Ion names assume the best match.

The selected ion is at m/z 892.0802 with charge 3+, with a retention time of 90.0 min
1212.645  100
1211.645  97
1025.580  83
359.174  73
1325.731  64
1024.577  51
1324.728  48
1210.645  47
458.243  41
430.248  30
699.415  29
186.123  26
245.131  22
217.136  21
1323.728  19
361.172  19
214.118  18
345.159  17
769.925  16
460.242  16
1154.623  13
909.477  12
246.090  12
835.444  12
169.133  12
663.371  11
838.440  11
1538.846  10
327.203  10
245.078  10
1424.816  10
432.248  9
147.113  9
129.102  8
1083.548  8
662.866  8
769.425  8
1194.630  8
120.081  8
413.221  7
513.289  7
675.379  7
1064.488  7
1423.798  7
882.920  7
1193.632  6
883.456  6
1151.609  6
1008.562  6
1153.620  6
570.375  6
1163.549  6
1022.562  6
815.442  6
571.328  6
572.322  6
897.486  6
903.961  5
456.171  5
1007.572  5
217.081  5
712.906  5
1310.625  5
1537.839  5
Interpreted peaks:
675.379,y6
838.440,y7
909.477,y8
1022.562,y9
1151.609,y10
903.961,y16^2+
245.078,b2
217.081,a2
120.081,immonium F
Top hit: DEFTNTC[+57.0215]PSDKEVEIAYSDVAKR [0.90]
Precursor error: -1.5 ppm; Backbone bonds with an ion: 7 of 22; Protein match: Chloride intracellular channel protein 4 (Clic4, Q9QYB1); Position in protein: 228-250; Protein's organism: Mus musculus
Another precursor seems to contribute: IMNVIGEPIDERGPIK [z=2] - y1 147.113, b2 245.131, b3 359.174, b4 458.243, y5 570.375, b5 571.328, y6 699.415, y9 1024.577, y10 1153.620, y11 1210.645, y12 1323.728

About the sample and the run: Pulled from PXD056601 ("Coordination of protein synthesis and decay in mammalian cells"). Taxon: Mus musculus. Protein digestion was performed with trypsin. Fragment spectra were generated by HCD and measured on Orbitrap Exploris 480.